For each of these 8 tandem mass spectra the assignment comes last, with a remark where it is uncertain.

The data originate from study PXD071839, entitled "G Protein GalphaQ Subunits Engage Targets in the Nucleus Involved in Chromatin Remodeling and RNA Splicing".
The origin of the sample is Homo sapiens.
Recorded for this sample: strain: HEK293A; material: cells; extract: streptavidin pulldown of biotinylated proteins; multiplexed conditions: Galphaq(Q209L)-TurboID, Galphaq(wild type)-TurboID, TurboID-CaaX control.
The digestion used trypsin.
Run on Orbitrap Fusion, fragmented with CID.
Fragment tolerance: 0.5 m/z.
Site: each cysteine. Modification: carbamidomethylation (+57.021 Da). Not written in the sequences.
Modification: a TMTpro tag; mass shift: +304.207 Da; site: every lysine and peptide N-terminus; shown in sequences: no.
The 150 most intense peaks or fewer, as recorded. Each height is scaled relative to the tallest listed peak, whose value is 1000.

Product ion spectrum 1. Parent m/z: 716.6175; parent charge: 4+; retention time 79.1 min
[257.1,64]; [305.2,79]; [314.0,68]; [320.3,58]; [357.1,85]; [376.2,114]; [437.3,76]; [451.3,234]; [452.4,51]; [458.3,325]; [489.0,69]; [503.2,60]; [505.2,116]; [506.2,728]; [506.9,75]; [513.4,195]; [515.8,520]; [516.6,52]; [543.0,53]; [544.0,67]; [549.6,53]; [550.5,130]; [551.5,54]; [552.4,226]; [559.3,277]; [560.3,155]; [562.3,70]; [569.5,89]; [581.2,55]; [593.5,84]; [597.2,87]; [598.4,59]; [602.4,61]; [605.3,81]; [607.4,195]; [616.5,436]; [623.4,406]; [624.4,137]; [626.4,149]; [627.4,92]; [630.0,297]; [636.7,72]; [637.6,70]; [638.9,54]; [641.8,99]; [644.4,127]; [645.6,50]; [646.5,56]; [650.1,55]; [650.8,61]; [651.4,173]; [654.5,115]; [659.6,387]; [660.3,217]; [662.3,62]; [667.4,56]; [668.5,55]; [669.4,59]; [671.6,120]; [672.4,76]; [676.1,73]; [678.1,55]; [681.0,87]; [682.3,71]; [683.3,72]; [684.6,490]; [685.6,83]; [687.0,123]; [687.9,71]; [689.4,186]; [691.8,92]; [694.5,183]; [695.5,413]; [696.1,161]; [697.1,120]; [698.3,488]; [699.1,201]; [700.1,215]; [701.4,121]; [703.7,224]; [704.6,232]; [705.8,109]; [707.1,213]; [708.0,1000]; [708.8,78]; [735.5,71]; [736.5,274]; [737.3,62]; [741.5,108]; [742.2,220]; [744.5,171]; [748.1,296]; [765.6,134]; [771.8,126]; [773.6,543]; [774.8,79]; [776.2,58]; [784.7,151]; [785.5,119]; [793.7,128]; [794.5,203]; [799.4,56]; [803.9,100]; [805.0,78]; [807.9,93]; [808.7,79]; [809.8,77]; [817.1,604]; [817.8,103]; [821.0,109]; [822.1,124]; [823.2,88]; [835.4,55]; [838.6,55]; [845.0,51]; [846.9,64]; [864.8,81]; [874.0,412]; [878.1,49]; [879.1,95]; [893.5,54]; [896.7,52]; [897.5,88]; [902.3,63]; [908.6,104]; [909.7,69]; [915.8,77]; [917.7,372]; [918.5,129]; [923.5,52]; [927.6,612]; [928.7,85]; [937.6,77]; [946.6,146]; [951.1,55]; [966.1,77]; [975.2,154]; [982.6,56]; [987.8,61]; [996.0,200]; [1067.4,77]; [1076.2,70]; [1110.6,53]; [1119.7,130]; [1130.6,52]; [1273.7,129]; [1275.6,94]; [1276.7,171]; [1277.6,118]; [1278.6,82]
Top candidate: AHLSSDDSNSN(deam)GDSAQVHIATK (85%); alternatively something unlisted (15%)
Fragment matches: 376.2 (b1), 451.3 (y1), 452.4 (y1 iso1), 458.3 (b6++), 513.4 (b2), 515.8 (b7++), 552.4 (y2), 559.3 (b8++), 616.5 (b9++), 623.4 (y3), 624.4 (y3 iso1), 626.4 (b3), 630.0 (y9++), 695.5 (b4-H2O), 736.5 (y4), 773.6 (y12++), 794.5 (b13-H2O++), 817.1 (y13++), 846.9 (b14++), 874.0 (y14++), 897.5 (b6-H2O), 917.7 (y15++), 946.6 (b16++), 975.2 (y16++), 996.0 (b17++), 1076.2 (y18++), 1119.7 (y19++)

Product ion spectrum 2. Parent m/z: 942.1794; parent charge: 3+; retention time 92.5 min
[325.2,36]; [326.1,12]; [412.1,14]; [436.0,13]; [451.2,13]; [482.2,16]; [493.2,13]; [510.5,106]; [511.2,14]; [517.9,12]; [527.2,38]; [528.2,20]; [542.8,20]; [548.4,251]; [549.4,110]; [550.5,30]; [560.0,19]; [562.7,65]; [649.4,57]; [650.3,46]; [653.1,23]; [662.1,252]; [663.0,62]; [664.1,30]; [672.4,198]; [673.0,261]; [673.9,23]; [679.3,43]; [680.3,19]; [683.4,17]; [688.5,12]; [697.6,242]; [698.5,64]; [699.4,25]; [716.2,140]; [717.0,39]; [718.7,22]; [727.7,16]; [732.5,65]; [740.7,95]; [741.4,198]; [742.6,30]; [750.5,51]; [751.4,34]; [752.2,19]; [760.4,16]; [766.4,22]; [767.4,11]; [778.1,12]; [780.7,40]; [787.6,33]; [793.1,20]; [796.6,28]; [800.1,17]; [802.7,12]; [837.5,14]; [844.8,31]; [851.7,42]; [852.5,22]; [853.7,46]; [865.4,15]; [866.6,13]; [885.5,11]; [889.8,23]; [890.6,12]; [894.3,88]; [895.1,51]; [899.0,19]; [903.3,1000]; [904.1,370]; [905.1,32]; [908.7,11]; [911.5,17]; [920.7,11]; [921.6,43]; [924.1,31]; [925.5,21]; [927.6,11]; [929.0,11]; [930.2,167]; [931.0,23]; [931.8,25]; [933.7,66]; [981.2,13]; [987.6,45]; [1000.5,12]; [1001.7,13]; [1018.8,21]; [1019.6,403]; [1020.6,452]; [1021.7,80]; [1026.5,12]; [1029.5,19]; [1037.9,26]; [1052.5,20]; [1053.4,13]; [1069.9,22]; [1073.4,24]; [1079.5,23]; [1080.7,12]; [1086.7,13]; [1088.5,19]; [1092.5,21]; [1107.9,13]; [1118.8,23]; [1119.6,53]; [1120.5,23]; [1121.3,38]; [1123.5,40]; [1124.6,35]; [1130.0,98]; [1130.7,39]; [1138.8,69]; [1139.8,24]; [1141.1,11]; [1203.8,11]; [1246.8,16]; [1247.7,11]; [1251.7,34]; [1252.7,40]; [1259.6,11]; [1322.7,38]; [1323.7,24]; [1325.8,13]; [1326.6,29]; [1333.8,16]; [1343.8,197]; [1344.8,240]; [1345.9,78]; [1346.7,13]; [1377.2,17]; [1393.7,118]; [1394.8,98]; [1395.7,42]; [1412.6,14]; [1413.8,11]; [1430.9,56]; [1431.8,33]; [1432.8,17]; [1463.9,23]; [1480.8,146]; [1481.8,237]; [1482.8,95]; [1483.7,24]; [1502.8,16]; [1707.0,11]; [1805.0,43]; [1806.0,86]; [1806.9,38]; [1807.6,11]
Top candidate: STSVSSQ(deam)AAQAASPQVPATTTPK (50%); alternatively STSVSSQAAQ(deam)AASPQVPATTTPK (30%); alternatively STSVSSQAAQAASPQVPATTTPK via the M+1 peak (5%); alternatively something unlisted (15%)
Fragment matches (first sequence): 325.2 (y3++), 510.5 (y7++), 548.4 (y2), 549.4 (y2 iso1), 649.4 (y3), 672.4 (y10++), 716.2 (y11++), 741.4 (b13++), 750.5 (y4), 766.4 (b5), 767.4 (b5 iso1), 903.3 (b16++), 987.6 (b18++), 1019.6 (y7), 1118.8 (y8), 1130.0 (b21-H2O++), 1252.7 (b10), 1343.8 (y10), 1430.9 (y11), 1431.8 (y11 iso1), 1481.8 (b13), 1482.8 (b13 iso1), 1806.0 (b16), 1806.9 (b16 iso1)

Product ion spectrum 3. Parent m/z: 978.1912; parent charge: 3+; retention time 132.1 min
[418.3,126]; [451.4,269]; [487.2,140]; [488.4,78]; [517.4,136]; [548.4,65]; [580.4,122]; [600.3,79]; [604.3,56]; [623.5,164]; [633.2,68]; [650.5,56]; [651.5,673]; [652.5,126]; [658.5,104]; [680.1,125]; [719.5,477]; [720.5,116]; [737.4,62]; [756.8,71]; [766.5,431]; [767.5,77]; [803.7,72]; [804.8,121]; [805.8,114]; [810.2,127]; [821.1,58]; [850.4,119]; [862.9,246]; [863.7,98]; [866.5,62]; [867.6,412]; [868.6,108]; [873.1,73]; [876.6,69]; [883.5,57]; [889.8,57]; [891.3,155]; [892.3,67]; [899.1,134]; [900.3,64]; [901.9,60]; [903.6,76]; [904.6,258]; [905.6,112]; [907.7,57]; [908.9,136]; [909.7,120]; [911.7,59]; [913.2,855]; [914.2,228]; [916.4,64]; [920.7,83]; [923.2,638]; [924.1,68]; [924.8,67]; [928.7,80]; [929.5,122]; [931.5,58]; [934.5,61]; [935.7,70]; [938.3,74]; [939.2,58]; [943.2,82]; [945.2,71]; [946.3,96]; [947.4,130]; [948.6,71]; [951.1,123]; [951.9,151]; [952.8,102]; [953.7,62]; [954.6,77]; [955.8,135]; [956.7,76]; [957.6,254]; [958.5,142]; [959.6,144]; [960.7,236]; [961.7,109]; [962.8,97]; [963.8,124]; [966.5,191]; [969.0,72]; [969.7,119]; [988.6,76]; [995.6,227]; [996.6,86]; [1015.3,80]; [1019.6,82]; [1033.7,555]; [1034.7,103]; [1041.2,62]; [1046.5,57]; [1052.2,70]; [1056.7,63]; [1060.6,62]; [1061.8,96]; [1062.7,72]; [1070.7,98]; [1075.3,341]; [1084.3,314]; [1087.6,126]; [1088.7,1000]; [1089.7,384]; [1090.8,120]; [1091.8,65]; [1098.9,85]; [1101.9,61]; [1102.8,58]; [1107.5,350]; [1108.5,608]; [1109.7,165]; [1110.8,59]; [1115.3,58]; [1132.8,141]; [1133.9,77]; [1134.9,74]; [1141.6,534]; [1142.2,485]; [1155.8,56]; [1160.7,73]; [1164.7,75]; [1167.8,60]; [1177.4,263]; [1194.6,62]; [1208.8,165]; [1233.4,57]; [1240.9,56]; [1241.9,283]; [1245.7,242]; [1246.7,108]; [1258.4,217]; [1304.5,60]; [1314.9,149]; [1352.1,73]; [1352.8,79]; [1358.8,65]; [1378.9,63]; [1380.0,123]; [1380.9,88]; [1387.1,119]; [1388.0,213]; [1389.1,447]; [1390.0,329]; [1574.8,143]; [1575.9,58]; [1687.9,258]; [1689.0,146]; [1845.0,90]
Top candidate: LVSDGQALPEMEIHLQTN(deam)AEK (98%)
Fragment matches: 418.3 (b1), 451.4 (y1), 517.4 (b2), 580.4 (y2), 623.5 (y8++), 651.5 (y3), 652.5 (y3 iso1), 680.1 (y9++), 719.5 (b4), 720.5 (b4 iso1), 766.5 (y4), 767.5 (y4 iso1), 810.2 (y11++), 867.6 (y5), 868.6 (y5 iso1), 876.6 (a6), 913.2 (b14++), 923.2 (y13++), 957.6 (b7-H2O), 958.5 (b7-H2O iso1), 960.7 (b15-H2O++), 969.7 (b15++), 995.6 (y6), 996.6 (y6 iso1), 1015.3 (y15++), 1033.7 (b16++), 1075.3 (b17-H2O++), 1084.3 (b17++), 1088.7 (b8), 1089.7 (b8 iso1), 1107.5 (y17++), 1108.5 (y7), 1132.8 (b18-H2O++), 1141.6 (b18++), 1167.8 (b9-H2O), 1177.4 (b19++), 1208.8 (y19++), 1241.9 (b20++), 1245.7 (y8), 1246.7 (y8 iso1), 1258.4 (y20++), 1314.9 (b10), 1358.8 (y9), 1574.8 (b12), 1575.9 (b12 iso1), 1687.9 (b13), 1689.0 (b13 iso1), 1845.0 (y13)

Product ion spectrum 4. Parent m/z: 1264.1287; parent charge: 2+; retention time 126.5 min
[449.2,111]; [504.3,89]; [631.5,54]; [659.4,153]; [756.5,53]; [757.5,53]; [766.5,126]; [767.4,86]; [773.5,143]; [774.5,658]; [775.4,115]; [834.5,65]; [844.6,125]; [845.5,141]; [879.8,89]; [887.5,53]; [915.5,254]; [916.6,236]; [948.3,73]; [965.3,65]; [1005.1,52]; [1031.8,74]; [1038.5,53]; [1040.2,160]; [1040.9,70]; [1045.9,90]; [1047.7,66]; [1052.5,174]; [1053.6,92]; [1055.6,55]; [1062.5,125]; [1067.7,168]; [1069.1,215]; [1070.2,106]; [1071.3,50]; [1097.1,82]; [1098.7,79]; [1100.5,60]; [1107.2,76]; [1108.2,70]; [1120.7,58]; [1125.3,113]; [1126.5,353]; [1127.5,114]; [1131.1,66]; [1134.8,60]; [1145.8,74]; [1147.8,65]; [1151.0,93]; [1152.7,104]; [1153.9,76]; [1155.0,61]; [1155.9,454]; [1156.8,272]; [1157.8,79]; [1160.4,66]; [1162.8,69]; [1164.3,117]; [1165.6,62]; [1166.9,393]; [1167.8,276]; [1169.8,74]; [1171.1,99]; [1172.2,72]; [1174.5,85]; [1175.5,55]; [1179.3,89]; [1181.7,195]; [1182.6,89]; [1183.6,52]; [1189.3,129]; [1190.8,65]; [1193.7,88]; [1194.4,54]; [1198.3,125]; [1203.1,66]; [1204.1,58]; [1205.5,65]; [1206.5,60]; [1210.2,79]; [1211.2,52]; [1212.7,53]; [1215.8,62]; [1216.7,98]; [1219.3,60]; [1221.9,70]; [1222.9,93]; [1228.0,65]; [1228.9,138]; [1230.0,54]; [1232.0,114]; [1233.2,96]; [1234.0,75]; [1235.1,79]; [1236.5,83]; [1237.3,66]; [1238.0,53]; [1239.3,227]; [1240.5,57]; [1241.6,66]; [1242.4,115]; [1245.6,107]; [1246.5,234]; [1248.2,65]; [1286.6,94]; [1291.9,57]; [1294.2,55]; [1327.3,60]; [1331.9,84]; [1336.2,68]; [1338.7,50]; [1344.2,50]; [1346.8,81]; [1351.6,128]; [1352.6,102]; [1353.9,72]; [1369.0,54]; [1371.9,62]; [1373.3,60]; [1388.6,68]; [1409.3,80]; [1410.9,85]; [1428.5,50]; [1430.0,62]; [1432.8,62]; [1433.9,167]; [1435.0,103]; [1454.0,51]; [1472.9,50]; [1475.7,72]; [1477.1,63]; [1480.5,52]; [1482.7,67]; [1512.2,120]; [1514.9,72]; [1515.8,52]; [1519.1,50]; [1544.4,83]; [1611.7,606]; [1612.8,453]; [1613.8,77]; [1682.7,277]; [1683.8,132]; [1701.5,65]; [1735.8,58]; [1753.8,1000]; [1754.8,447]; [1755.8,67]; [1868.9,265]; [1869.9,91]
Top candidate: GSPLN(deam)AAPYGIESMSQDTEVR (98%)
Fragment matches: 449.2 (b2), 504.3 (y4), 631.5 (a4), 659.4 (b4), 756.5 (b5-H2O), 774.5 (b5), 775.4 (b5 iso1), 834.5 (y7), 845.5 (b6), 916.6 (b7), 1040.2 (y19++), 1052.5 (y9), 1053.6 (y9 iso1), 1215.8 (b10-H2O), 1216.7 (b10-NH3), 1346.8 (b11), 1351.6 (y12), 1352.6 (y12 iso1), 1475.7 (b12), 1611.7 (y14), 1612.8 (y14 iso1), 1682.7 (y15), 1683.8 (y15 iso1), 1735.8 (y16-H2O), 1753.8 (y16), 1754.8 (y16 iso1), 1868.9 (y17), 1869.9 (y17 iso1)

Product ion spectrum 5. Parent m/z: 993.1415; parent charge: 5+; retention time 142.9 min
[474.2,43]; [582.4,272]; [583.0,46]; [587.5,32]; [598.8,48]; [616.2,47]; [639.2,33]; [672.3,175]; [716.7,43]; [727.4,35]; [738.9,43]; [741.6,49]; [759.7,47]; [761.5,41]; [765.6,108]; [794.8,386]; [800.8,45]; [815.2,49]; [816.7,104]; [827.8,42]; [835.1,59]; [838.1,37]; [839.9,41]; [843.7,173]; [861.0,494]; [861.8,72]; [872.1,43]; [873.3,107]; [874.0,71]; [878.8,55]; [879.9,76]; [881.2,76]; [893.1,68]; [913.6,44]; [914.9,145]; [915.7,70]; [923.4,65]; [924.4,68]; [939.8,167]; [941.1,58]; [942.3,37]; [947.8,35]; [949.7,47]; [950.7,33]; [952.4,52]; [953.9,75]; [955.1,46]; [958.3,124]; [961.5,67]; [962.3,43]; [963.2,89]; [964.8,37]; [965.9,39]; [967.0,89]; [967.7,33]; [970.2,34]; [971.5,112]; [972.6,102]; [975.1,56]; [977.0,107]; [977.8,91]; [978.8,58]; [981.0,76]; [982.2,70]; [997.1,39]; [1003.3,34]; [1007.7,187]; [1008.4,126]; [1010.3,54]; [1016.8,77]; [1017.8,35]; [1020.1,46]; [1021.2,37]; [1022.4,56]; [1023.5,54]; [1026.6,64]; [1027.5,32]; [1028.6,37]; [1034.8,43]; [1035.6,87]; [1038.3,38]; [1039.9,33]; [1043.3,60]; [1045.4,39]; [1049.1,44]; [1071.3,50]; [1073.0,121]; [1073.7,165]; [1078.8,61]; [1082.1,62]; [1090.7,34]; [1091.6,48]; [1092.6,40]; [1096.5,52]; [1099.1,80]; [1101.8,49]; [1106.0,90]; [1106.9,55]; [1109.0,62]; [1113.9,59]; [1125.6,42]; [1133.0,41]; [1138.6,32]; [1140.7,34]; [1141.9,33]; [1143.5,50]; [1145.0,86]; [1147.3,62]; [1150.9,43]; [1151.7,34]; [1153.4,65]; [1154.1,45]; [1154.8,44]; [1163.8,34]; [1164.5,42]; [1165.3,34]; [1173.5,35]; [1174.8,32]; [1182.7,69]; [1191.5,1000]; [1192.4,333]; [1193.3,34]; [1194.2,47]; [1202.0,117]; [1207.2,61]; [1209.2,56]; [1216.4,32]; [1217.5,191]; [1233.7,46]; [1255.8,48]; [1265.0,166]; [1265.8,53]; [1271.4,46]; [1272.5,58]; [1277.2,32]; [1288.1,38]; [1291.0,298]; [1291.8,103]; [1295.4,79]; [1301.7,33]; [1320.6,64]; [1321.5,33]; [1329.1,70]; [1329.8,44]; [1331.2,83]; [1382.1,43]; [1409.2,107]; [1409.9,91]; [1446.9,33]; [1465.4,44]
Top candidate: KEMAQYASNITSVLCQFPSQQIANILDSHAATLN(deam)RK (70%); alternatively KEMAQYASNITSVLCQFPSQQIANILDSHAATLNR(cit)K (15%); alternatively something unlisted (15%)
Fragment matches (first sequence): 794.8 (y19+++), 816.7 (b9++), 873.3 (b10++), 967.0 (b12++), 1007.7 (y6), 1035.6 (y16++), 1073.0 (b14++), 1191.5 (y19++), 1202.0 (y30+++), 1217.5 (b16++), 1265.0 (y20++), 1291.0 (b17++), 1409.2 (y22++ or y35+++)

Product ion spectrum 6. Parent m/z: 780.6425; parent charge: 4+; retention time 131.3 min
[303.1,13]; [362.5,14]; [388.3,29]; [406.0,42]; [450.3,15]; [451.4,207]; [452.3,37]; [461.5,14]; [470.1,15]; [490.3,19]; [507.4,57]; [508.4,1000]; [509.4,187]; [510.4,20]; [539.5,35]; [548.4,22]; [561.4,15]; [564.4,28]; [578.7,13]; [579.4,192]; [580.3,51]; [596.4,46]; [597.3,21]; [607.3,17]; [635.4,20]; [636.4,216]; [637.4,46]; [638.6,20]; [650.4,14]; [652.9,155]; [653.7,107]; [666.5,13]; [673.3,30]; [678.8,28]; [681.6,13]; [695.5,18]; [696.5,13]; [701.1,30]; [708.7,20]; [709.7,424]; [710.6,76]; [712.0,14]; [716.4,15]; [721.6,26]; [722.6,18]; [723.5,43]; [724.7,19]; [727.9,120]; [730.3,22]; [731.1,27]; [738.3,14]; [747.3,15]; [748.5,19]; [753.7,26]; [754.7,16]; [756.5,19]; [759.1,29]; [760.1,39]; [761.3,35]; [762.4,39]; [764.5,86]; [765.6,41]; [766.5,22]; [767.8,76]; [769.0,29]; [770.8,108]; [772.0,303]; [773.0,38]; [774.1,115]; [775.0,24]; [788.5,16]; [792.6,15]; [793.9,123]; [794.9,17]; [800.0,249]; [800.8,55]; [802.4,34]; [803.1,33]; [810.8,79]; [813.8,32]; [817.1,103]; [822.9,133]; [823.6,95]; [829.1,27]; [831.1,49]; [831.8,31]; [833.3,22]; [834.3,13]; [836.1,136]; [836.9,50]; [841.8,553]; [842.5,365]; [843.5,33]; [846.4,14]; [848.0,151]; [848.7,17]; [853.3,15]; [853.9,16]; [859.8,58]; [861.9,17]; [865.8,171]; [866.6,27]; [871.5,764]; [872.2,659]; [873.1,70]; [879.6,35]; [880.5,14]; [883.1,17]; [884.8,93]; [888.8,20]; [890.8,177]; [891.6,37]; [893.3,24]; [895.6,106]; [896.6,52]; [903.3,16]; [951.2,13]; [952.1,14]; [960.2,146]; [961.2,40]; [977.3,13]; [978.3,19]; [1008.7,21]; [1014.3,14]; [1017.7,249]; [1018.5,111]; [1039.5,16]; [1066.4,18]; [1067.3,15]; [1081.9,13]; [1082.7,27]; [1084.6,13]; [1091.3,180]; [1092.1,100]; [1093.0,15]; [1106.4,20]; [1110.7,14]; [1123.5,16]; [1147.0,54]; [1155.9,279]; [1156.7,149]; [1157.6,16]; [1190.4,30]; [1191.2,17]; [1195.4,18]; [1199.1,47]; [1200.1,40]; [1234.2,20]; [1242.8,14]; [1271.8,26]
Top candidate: EIETYHNLLEGGQ(deam)EDFESSGAGK (85%); alternatively EIETYHN(deam)LLEGGQEDFESSGAGK (5%)
Fragment matches (first sequence): 451.4 (y1), 452.3 (y1 iso1), 508.4 (y2), 509.4 (y2 iso1), 579.4 (y3), 580.3 (y3 iso1), 636.4 (y4), 637.4 (y4 iso1), 652.9 (b8++), 709.7 (b9++), 723.5 (y5), 724.7 (y5 iso1), 730.3 (y11++), 759.1 (y12++), 774.1 (b10++), 831.1 (b12++), 895.6 (b13++), 960.2 (b14++), 1017.7 (b15++), 1091.3 (b16++), 1155.9 (b17++), 1199.1 (b18++)

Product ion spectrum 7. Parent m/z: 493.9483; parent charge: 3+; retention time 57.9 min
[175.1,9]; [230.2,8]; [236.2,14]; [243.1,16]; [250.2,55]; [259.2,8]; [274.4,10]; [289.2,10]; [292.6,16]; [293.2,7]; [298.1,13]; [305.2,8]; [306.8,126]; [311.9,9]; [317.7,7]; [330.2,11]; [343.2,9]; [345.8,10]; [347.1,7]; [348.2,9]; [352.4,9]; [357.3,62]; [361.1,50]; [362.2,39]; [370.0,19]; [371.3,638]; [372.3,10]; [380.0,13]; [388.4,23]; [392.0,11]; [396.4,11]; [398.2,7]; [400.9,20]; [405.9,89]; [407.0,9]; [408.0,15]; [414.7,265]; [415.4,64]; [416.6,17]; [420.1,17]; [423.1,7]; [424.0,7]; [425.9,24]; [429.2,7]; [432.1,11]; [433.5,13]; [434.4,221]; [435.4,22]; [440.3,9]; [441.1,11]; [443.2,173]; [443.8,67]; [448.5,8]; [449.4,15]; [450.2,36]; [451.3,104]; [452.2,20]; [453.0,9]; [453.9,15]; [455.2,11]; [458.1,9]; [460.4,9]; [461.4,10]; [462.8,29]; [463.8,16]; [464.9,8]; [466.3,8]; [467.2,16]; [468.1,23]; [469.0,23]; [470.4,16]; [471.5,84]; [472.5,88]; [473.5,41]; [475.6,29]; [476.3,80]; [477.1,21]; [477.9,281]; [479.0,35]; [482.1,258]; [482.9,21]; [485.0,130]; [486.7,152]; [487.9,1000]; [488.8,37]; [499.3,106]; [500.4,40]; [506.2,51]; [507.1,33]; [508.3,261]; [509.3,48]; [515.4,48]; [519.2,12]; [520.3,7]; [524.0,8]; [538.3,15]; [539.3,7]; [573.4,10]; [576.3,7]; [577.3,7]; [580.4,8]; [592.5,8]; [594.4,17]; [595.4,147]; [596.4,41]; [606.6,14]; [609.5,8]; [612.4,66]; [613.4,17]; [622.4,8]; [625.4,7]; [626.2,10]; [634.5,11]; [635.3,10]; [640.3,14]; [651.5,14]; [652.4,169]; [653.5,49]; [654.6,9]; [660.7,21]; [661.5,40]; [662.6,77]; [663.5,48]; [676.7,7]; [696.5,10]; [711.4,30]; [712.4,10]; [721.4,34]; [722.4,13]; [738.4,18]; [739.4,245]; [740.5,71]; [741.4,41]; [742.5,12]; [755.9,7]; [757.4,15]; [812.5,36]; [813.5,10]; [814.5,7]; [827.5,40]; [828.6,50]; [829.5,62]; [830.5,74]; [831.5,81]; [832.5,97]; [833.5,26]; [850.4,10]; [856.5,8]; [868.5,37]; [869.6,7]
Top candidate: GHLESGSGK (99%)
Fragment matches: 306.8 (b3++), 371.3 (b4++), 405.9 (b5-H2O++), 414.7 (b5++), 443.2 (b6++), 451.3 (y1), 452.2 (y1 iso1), 477.9 (b7-H2O++), 486.7 (b7++), 487.9 (parent-H2O+++), 499.3 (b2), 500.4 (b2 iso1), 508.3 (y2), 509.3 (y2 iso1), 515.4 (b8++), 595.4 (y3), 596.4 (y3 iso1), 612.4 (b3), 613.4 (b3 iso1), 652.4 (y4), 653.5 (y4 iso1), 739.4 (y5), 740.5 (y5 iso1), 828.6 (b5), 868.5 (y6), 869.6 (y6 iso1)

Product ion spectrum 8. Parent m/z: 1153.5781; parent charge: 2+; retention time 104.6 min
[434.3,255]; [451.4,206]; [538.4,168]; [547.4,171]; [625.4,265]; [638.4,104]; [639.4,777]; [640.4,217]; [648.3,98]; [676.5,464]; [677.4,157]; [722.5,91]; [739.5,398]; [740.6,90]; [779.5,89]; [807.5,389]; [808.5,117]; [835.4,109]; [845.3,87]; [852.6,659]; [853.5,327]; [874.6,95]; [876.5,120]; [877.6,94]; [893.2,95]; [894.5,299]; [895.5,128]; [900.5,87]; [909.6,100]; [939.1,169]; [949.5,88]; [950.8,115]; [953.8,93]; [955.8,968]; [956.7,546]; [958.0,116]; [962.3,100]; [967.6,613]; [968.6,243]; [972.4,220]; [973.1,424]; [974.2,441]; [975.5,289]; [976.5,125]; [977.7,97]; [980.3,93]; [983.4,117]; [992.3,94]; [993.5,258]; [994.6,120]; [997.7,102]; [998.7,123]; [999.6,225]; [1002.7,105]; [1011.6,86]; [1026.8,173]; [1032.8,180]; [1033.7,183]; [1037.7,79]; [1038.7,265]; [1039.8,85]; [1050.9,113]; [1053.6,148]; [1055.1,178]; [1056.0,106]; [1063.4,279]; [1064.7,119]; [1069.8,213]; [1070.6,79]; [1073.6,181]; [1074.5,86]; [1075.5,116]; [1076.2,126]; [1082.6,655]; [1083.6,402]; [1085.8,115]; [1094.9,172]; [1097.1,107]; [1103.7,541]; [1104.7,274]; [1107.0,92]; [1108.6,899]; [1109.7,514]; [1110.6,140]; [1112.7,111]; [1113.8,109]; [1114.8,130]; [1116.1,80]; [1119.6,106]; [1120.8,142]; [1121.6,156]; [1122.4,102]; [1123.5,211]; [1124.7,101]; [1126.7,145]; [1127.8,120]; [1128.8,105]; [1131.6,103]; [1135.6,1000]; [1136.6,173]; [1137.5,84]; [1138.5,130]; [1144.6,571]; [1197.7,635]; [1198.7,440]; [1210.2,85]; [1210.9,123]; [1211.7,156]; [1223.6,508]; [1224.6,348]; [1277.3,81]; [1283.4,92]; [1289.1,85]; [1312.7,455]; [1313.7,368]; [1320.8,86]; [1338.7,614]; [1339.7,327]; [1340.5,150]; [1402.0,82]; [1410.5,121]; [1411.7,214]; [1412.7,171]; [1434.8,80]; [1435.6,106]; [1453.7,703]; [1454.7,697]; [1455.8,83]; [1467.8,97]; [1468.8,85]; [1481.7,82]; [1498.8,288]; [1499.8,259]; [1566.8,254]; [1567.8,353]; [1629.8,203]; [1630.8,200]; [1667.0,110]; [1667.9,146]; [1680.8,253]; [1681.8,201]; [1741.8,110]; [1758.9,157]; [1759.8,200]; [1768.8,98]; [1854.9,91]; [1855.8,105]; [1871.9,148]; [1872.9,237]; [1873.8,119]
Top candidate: EIEMSVDDDDINSSK via the M+1 peak (99%)
Fragment matches: 434.3 (b1), 451.4 (y1), 538.4 (y2), 547.4 (b2), 625.4 (y3), 676.5 (b3), 677.4 (b3 iso1), 722.5 (y4-NH3), 739.5 (y4), 740.6 (y4 iso1), 807.5 (b4), 808.5 (b4 iso1), 852.6 (y5), 853.5 (y5 iso1), 876.5 (b5-H2O), 894.5 (b5), 895.5 (b5 iso1), 967.6 (y6), 968.6 (y6 iso1), 975.5 (b6-H2O), 976.5 (b6-H2O iso1), 993.5 (b6), 994.6 (b6 iso1), 1082.6 (y7), 1083.6 (y7 iso1), 1108.6 (b7), 1109.7 (b7 iso1), 1197.7 (y8), 1198.7 (y8 iso1), 1223.6 (b8), 1224.6 (b8 iso1), 1312.7 (y9), 1313.7 (y9 iso1), 1338.7 (b9), 1339.7 (b9 iso1), 1411.7 (y10), 1412.7 (y10 iso1), 1453.7 (b10), 1454.7 (b10 iso1), 1481.7 (y11-NH3), 1498.8 (y11), 1499.8 (y11 iso1), 1566.8 (b11), 1629.8 (y12), 1630.8 (y12 iso1), 1680.8 (b12), 1681.8 (b12 iso1), 1758.9 (y13), 1759.8 (y13 iso1), 1854.9 (b14 or y14-NH3), 1871.9 (y14)